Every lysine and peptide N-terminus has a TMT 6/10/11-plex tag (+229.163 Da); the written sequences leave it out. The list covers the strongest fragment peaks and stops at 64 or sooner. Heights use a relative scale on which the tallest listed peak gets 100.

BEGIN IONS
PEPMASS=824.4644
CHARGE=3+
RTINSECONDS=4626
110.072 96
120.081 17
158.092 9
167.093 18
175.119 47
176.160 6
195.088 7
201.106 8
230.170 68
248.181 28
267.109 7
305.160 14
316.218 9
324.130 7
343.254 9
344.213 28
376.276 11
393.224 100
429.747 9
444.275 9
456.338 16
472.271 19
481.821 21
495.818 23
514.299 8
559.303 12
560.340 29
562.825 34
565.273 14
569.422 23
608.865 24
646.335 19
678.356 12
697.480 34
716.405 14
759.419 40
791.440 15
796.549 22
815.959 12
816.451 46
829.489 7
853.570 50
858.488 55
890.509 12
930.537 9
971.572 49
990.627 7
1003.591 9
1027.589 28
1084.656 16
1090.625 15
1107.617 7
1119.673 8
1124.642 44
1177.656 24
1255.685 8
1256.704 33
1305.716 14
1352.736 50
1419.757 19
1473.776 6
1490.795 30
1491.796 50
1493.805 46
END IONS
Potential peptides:
- LLIQVGHEPMPPTIGTNVLGR, probability 99%
PTMs: only the fixed ones
Monoisotopic mass: 2470.3933 Da
Mass error: -8.9 ppm
Matched intensity: 44%
From protein: Mitochondrial carrier homolog 1 (MTCH1, A0A3Q2H0Y7)
Residues: 104-124
Organism: Equus caballus
Residues the ladder does not order: G15-G20
Fragment ions: 175.119 y1, 716.405 y7, 829.489 y8, 930.537 y9, 1027.589 y10, 514.299 y10(2+), 1124.642 y11, 562.825 y11(2+), 1255.685 y12, 1352.736 y13, 343.254 b1, 456.338 b2, 569.422 b3, 697.480 b4, 796.549 b5, 853.570 b6, 990.627 b7, 495.818 b7(2+), 1119.673 b8, 560.340 b8(2+), 608.865 b9(2+), 158.092 y1-NH3, 1107.617 y11-NH3, 324.130 internal GHE, 110.072 imm(H), 230.170 intact tag
Another precursor seems to contribute: NQSSLVLIGDAFR/2 at m/z 824.96, with 393.224 y3, 472.271 b2, 559.303 b3, 565.273 y5, 646.335 b4, 678.356 y6, 759.419 b5, 791.440 y7, 858.488 b6, 890.509 y8, 971.572 b7, 1003.591 y9, 1084.656 b8, 1090.625 y10, 1177.656 y11, 1256.704 b10, 1305.716 y12

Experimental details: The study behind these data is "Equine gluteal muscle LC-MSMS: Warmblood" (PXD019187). Species: Equus caballus. Sample details: strain: Warmblood; material: gluteus medius muscle; mixed groups: myofibrillar myopathy and control horses in one TMT10 set; extract: RIPA buffer protein extract, tryptic peptides. Enzymatic digestion was performed using trypsin. Instrument of acquisition: Q Exactive HF.